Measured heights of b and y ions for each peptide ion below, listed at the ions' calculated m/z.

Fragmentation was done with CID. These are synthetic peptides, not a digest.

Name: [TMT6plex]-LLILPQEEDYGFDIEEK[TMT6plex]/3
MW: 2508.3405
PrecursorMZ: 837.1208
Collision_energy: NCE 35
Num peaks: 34
343.254 14 b1
376.276 75 y1
431.740 2 y5^2+
456.338 9 b2
505.318 89 y2
533.785 8 y7^2+
569.422 56 b3
615.316 16 y8^2+
634.361 89 y3
672.830 9 y9^2+
682.506 100 b4
737.351 6 y10^2+
747.445 41 y4
779.559 8 b5
801.872 16 y11^2+
862.472 48 y5
865.902 2 y12^2+
907.618 6 b6
914.428 19 y13^2+
970.970 9 y14^2+
1009.540 20 y6
1027.512 2 y15^2+
1036.660 12 b7
1066.562 42 y7
1084.054 6 y16^2+
1165.703 9 b8
1229.625 5 y8
1280.730 19 b9
1344.652 6 y9
1443.793 16 b10
1500.815 8 b11
1647.883 5 b12
1762.910 3 b13
1875.994 2 b14

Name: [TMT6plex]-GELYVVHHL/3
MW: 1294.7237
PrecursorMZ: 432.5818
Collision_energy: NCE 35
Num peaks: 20
132.102 1 y1
136.078 26 imm(Y)
203.614 3 y3^2+
253.148 17 y4^2+
269.161 24 y2
302.682 36 y5^2+
384.214 26 y6^2+
406.220 39 y3
416.234 19 b2
440.756 4 y7^2+
505.288 89 y4
514.292 6 b7^2+
529.318 100 b3
582.822 20 b8^2+
604.357 61 y5
692.382 85 b4
767.420 5 y6
791.450 20 b5
890.518 2 b6
1027.577 1 b7

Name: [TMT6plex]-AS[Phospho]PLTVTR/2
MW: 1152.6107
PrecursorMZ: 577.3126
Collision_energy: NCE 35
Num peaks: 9
175.119 2 y1
276.167 3 y2
301.207 2 b1
375.235 6 y3
468.206 19 b2
476.283 7 y4
565.258 1 b3
678.343 5 b4
686.420 100 y6

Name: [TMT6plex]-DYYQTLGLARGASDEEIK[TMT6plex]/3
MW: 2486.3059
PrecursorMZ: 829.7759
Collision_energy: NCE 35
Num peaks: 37
345.197 16 b1
376.276 19 y1
475.256 2 y6^2+
489.360 19 y2
508.260 7 b2
617.335 3 y9^2+
618.402 11 y3
652.854 3 y10^2+
671.324 9 b3
705.883 19 b10^2+
709.396 6 y11^2+
734.393 5 b11^2+
737.907 11 y12^2+
747.445 50 y4
769.912 6 b12^2+
794.449 14 y13^2+
799.382 18 b4
813.428 5 b13^2+
844.973 5 y14^2+
862.472 10 y5
870.941 100 b14^2+
900.430 14 b5
909.002 5 y15^2+
935.463 17 b15^2+
949.504 10 y6
990.534 17 y16^2+
999.984 42 b16^2+
1013.514 7 b6
1020.541 3 y7
1056.526 12 b17^2+
1070.536 10 b7
1072.065 23 y17^2+
1077.562 16 y8
1183.620 4 b8
1233.664 1 y9
1254.657 3 b9
1740.875 1 b14

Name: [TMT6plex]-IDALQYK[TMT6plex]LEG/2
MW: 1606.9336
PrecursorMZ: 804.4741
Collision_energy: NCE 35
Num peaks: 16
343.254 7 b1
458.281 42 b2
529.318 14 b3
633.351 2 y9^2+
642.402 14 b4
645.895 57 b7^2+
675.424 12 y4
702.437 42 b8^2+
766.958 100 b9^2+
770.461 17 b5
838.487 16 y5
933.524 9 b6
966.546 15 y6
1079.630 11 y7
1150.667 36 y8
1265.694 19 y9

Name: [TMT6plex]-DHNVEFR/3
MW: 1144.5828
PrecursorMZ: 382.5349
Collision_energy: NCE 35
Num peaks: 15
175.119 2 y1
241.632 23 b2^2+
275.653 3 y4^2+
298.653 100 b3^2+
322.187 47 y2
332.674 8 y5^2+
345.197 10 b1
348.187 40 b4^2+
401.204 5 y6^2+
412.709 21 b5^2+
451.230 71 y3
482.256 39 b2
550.298 28 y4
596.299 4 b3
664.341 9 y5

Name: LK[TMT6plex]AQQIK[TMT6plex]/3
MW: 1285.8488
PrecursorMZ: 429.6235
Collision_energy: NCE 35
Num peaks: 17
236.178 1 b2^2+
245.184 3 y2^2+
271.697 4 b3^2+
309.213 17 y3^2+
335.726 37 b4^2+
373.242 12 y4^2+
376.276 99 y1
399.755 100 b5^2+
408.761 73 y5^2+
456.297 42 b6^2+
471.349 44 b2
489.360 78 y2
542.386 19 b3
587.390 4 y6^2+
617.418 48 y3
670.445 15 b4
798.503 1 b5

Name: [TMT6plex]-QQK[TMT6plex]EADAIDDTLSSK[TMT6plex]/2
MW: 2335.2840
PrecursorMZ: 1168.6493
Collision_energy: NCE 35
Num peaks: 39
358.229 2 b1
376.276 14 y1
463.308 15 y2
486.287 4 b2
550.340 28 y3
615.348 3 b7^2+
663.424 10 y4
671.890 2 b8^2+
729.404 10 b9^2+
747.380 2 y12^2+
764.472 91 y5
786.917 13 b10^2+
837.441 4 b11^2+
843.545 15 b3
879.498 100 y6
893.983 3 b12^2+
926.009 5 y13^2+
937.499 5 b13^2+
972.588 36 b4
981.015 10 b14^2+
990.039 9 y14^2+
994.525 30 y7
1043.625 19 b5
1107.609 12 y8
1158.652 100 b6
1178.647 97 y9
1229.689 17 b7
1293.674 16 y10
1342.773 25 b8
1364.711 27 y11
1457.800 94 b9
1493.753 10 y12
1572.827 86 b10
1673.875 6 b11
1786.959 12 b12
1851.011 3 y13
1873.991 5 b13
1961.023 6 b14
1979.070 3 y14

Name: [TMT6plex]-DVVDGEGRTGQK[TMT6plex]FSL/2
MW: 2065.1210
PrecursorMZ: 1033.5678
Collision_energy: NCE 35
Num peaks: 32
345.197 10 b1
444.266 9 b2
505.298 1 y7^2+
529.277 3 b8^2+
543.334 9 b3
611.859 23 y9^2+
658.361 79 b4
672.341 2 b11^2+
676.380 2 y10^2+
704.891 100 y11^2+
715.382 5 b5
723.460 3 y4
762.404 4 y12^2+
811.939 3 y13^2+
844.425 15 b6
851.519 20 y5
861.473 95 y14^2+
901.446 7 b7
908.540 9 y6
924.504 8 b13^2+
968.020 27 b14^2+
1009.588 14 y7
1057.548 4 b8
1158.595 3 b9
1165.689 1 y8
1215.617 2 b10
1222.711 25 y9
1343.675 2 b11
1408.775 72 y11
1523.802 5 y12
1622.870 4 y13
1721.938 4 y14

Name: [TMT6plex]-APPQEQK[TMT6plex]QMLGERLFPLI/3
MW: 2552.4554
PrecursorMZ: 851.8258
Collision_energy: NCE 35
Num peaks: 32
301.207 10 b1
342.239 2 y3
398.260 2 b2
444.271 3 y7^2+
529.324 3 y9^2+
594.844 2 y10^2+
602.391 2 y5
619.369 4 b7^2+
623.371 1 b4
658.873 2 y11^2+
683.398 8 b8^2+
748.918 12 b9^2+
752.414 30 b5
758.492 9 y6
805.460 18 b10^2+
833.971 50 b11^2+
837.502 26 y12^2+
880.473 3 b6
887.535 5 y7
898.492 4 b12^2+
901.532 13 y13^2+
944.556 8 y8
966.053 4 y14^2+
1030.082 3 y15^2+
1033.085 6 b14^2+
1057.641 10 y9
1078.609 18 y16^2+
1106.619 21 b15^2+
1127.135 100 y17^2+
1155.146 2 b16^2+
1188.681 4 y10
1316.740 2 y11

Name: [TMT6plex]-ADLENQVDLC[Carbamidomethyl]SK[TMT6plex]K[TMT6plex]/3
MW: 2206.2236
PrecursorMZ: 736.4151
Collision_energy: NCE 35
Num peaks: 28
301.207 5 b1
367.270 2 y2^2+
376.276 10 y1
410.786 5 y3^2+
416.234 30 b2
490.802 6 y4^2+
529.318 12 b3
547.344 100 y5^2+
604.857 13 y6^2+
654.391 8 y7^2+
658.361 22 b4
718.421 8 y8^2+
772.404 9 b5
775.442 19 y9^2+
820.566 10 y3
839.964 9 y10^2+
896.506 53 y11^2+
900.462 13 b6
916.485 11 b12^2+
954.019 8 y12^2+
980.596 15 y4
999.531 7 b7
1093.680 6 y5
1114.558 50 b8
1208.707 11 y6
1227.642 4 b9
1307.776 2 y7
1387.672 1 b10

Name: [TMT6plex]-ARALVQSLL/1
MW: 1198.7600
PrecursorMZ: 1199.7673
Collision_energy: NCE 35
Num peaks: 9
457.308 13 b2
528.346 7 b3
641.430 11 b4
740.498 26 b5
743.466 1 y7
868.557 23 b6
899.567 15 y8
955.589 38 b7
1068.673 100 b8